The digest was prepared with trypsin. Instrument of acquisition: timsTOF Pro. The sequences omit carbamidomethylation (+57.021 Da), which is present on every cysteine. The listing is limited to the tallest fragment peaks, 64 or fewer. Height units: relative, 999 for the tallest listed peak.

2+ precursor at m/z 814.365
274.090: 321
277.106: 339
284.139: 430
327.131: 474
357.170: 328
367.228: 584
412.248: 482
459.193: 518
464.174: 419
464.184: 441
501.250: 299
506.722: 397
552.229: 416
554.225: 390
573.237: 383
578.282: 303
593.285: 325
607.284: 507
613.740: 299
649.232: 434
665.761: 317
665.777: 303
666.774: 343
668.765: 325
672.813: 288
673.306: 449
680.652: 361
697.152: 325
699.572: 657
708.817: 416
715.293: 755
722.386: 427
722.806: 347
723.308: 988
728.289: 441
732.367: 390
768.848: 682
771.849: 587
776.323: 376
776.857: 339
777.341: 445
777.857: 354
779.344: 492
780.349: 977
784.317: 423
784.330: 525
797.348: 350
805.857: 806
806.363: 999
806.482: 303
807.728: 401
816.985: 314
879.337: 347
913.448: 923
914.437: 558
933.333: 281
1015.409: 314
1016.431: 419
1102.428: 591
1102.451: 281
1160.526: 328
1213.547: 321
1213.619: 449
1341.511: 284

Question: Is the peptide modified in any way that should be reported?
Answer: No reportable modification.

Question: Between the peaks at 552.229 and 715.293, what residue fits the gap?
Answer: Spacing 163.064 -> tyrosine (Y), residue mass 163.063.

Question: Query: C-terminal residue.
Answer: Glycine, G.

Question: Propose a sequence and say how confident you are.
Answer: ALLNNSHYYHMAHG
Assignment confidence: confident, 99%
Other possibilities: none close

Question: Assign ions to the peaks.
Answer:
806.36  parent-NH3^2+ iso1
913.45  b8
805.86  parent-NH3^2+
715.29  y6
607.28  b10^2+
412.25  b4
284.14  y3
552.23  y5
732.37  b7-H2O
776.86  b13^2+
1213.55  b10
1015.41  y8
665.78  y11^2+
672.81  b11^2+
1102.45  y9

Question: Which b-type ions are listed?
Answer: b4, b8, b10, b11 and b13.

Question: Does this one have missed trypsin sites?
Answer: No site was missed.

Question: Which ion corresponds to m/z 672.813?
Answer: m/z 672.813 represents b11^2+, namely the first 11 residues (ALLNNSHYYHM), charge 2+.

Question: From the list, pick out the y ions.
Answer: y3, y5, y6, y8, y9 and y11.